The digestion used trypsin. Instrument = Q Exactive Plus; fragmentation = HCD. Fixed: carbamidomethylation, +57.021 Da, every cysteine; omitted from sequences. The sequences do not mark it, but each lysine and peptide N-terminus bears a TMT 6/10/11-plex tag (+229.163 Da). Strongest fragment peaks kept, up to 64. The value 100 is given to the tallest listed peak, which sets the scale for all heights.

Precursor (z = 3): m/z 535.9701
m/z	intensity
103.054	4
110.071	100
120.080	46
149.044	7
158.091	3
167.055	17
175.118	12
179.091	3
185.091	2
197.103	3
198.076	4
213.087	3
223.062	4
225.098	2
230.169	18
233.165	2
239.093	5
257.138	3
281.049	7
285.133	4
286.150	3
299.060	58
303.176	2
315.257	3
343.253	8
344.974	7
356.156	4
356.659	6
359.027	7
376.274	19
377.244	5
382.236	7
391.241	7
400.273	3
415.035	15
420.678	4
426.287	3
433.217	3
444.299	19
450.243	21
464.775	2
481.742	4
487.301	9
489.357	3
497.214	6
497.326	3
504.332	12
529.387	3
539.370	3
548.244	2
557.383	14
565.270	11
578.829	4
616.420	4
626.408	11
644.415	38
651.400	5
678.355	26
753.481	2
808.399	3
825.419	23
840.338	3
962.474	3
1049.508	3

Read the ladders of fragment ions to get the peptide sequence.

The neutral mass calculated from the precursor m/z 535.9701 and charge 3+ is 1604.888 Da.

Here is the y series, read from the C-terminus and starting from water plus a proton (19.018):
y1 175.118: +156.100 = R
y2 303.176: +128.058 = Q
y3 450.243: +147.067 = F
y4 565.270: +115.027 = D
y5 678.355: +113.085 = L/I
y6 825.419: +147.064 = F
y7 962.474: +137.055 = H
y8 1049.508: +87.034 = S
Intact peptide (MH+) less the final y ion: 556.39 = a gap of unknown composition

b ions in order from the N-terminus, measured from a proton (1.007):
b1 343.253: +342.246 = L/I with the terminal +229.16
b2 444.299: +101.046 = T
b3 557.383: +113.084 = L/I
b4 644.415: +87.032 = S

So the match is LTISHFLDFQR, and its mass works out to 1604.888 Da. Caveat: nothing in these steps tells L from I.

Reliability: very high
Explained peaks:
110.071,immonium H
120.080,immonium F
158.091,y1-NH3
175.118,y1
197.103,int(SH-CO)
225.098,int(SH)
230.169,intact tag
257.138,int(HF-CO)
285.133,int(HF)
286.150,y2-NH3
303.176,y2
315.257,a1
343.253,b1
382.236,b5-H2O²⁺
391.241,b5²⁺
426.287,b2-H2O
433.217,y3-NH3
444.299,b2
450.243,y3
464.775,b6²⁺
481.742,y7²⁺
529.387,a3
539.370,b3-H2O
548.244,y4-NH3
557.383,b3
565.270,y4
578.829,b8²⁺
616.420,a4
626.408,b4-H2O
644.415,b4
678.355,y5
808.399,y6-NH3
825.419,y6
962.474,y7
1049.508,y8